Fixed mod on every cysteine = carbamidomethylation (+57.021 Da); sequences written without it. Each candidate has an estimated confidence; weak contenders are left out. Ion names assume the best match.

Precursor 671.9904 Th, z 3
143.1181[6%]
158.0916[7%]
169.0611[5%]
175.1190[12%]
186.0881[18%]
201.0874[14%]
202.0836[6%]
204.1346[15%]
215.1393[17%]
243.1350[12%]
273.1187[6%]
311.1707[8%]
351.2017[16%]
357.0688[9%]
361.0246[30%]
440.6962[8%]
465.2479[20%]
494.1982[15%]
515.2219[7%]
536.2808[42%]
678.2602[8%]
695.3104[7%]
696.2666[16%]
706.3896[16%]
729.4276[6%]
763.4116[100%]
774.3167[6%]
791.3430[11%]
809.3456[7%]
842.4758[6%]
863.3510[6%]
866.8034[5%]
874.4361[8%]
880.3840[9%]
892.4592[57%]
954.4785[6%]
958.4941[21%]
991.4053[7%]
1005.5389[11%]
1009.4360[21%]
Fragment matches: 158.0916 a2; 169.0611 b2-17; 186.0881 b2; 201.0874 internal AE; 204.1346 y2; 215.1393 internal EI-28; 243.1350 internal EI; 351.2017 y3; 465.2479 y4; 536.2808 y5; 678.2602 b6-18; 696.2666 b6; 706.3896 y7; 763.4116 y8; 791.3430 b7-18; 809.3456 b7; 863.3510 b8-17; 874.4361 y9-18; 880.3840 b8; 892.4592 y9; 991.4053 b9-18; 1005.5389 y10; 1009.4360 b9
Candidates: {"NAEFM[+15.9949]SLAEIEGGIANFGK": "99%"}
Modified residues: oxidation on M5
Molecular formula: C88H136N22O30S
Mass error: -1.0 ppm
Bond coverage: 12 of 18
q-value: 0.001
Protein match: Dihydrolipoyllysine-residue succinyltransferase component of 2-oxoglutarate dehydrogenase complex (sucB, Q9I3D2)
Taxon: Pseudomonas aeruginosa

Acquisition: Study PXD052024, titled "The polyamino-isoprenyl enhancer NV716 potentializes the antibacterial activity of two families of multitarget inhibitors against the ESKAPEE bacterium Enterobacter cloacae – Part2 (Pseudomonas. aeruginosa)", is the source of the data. Source organism: Pseudomonas aeruginosa BWHPSA046. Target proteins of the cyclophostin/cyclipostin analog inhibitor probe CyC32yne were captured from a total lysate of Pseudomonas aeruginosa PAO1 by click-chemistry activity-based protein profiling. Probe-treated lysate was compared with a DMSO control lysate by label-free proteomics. For digestion, trypsin was used. The spectra were recorded on Q Exactive Plus. Processing: isotope clusters collapsed and converted to charge 1; other peaks left as measured.